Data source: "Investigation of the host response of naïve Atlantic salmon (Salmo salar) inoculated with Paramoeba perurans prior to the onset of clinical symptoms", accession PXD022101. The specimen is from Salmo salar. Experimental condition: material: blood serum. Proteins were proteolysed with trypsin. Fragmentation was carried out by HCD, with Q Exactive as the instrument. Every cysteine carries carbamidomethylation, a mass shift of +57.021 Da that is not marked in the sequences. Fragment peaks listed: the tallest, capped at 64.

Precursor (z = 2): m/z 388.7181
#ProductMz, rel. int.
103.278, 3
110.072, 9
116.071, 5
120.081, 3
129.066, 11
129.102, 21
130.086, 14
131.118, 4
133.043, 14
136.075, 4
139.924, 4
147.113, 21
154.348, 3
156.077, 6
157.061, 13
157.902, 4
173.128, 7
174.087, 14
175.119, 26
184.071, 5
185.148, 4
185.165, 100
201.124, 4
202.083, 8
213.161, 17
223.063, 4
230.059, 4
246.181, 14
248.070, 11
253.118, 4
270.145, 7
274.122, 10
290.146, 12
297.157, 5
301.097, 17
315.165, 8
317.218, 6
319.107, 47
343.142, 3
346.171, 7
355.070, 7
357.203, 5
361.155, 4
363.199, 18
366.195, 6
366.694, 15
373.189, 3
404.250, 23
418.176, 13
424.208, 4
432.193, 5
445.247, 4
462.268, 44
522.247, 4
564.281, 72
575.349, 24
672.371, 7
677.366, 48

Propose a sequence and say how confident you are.
* VLCSAVK | 90%

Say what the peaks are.
129.10	y1-H2O
130.09	y1-NH3
133.04	immonium C(cam)
147.11	y1
185.17	a2
213.16	b2
230.06	internal CS-H2O
246.18	y2
248.07	internal CS
274.12	internal LC
301.10	internal CSA-H2O
317.22	y3
319.11	internal CSA
343.14	internal LCS-H2O
361.16	internal LCS
373.19	b3
404.25	y4
418.18	internal CSAV
432.19	internal LCSA
564.28	y5
677.37	y6

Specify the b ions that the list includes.
b2 and b3.

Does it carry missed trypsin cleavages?
No missed sites.

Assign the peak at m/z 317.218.
The signal at m/z 317.218 is annotated y3: the last 3 residues (AVK), charge 1+.

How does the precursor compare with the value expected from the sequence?
The deviation from the calculated m/z of 388.7204 is -5.9 ppm.